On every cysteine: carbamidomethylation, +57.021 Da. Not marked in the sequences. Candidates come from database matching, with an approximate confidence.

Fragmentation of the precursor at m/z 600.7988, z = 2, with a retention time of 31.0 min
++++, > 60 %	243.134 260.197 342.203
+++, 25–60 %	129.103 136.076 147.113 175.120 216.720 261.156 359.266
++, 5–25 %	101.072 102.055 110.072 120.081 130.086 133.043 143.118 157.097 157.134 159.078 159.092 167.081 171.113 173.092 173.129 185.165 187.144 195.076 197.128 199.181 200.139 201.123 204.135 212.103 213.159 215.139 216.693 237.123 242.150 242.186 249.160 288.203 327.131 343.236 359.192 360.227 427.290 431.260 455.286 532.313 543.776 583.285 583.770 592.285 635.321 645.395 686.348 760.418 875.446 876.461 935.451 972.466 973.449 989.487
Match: NPNDDLTAVGGK - 99%
Mods: none; Calculated monoisotopic mass: 1199.5782 Da; Matched intensity: 32%; Bonds covered: 11 of 11; Precursor neutral mass: 1199.583 Da
Ion assignments: 129.103: y1-H2O+, 130.086: y1-NH3+, 147.113: y1+, 195.076: b2-NH3+, 204.135: y2+, 212.103: b2+, 261.156: y3+, 327.131: PND internal, 360.227: y4+, 431.260: y5+, 532.313: y6+, 543.776: y11++, 592.285: precursor-NH3++, 645.395: y7+, 760.418: y8+, 875.446: y9+, 972.466: y10-NH3+, 989.487: y10+

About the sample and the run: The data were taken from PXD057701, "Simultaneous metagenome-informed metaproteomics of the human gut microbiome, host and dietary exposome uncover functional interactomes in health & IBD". The study's record names Homo sapiens and Mus musculus. Proteolytic enzyme: trypsin. Acquired with HCD fragmentation.